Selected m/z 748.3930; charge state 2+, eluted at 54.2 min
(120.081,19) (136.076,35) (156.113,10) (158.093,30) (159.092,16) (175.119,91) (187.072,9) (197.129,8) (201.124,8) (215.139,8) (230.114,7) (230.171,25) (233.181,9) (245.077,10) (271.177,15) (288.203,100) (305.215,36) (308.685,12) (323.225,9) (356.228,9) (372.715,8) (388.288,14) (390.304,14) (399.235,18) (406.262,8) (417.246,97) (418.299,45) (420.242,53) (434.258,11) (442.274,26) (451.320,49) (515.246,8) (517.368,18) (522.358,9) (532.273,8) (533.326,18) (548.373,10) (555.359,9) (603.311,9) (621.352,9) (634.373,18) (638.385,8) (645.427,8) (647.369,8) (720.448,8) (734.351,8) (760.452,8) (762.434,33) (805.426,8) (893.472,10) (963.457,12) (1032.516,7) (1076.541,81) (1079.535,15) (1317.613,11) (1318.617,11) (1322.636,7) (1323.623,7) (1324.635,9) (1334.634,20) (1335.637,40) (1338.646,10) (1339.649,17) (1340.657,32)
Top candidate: (+304.21)-DLTQMADELR
ID confidence: 99%
Modified residues: a TMTpro tag on the N-terminus
Formula: C56[13C]7H107N15[15N]2O22S
Monoisotopic mass: 1494.7673 Da
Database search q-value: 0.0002
Protein: N-terminal amino-acid N(alpha)-acetyltransferase NatA (Naa10, D3ZUQ2)
Location: 135-144
Neutral mass: 1494.771 Da
Stretches of unproven order: none
Identified fragments:
158.093: y1-NH3+
175.119: y1+
187.072: int(AD)
197.129: int(LT-H2O)
215.139: int(LT)
230.114: int(TQ)
245.077: int(DE)
271.177: y2-NH3+
288.203: y2+
305.215: cleaved tag
399.235: y3-H2O+
417.246: y3+
420.242: b1+
515.246: y4-NH3+
532.273: y4+
533.326: b2+
603.311: y5+
634.373: b3+
734.351: y6+
762.434: b4+
893.472: b5+
963.457: y8+
1076.541: y9+
1079.535: b7+

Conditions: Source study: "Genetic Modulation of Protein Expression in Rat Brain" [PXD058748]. The analysed material came from Rattus norvegicus. Experimental condition: material: whole brain. Protein cleavage by trypsin. For these measurements the instrument was Orbitrap Fusion and fragmentation was done by HCD.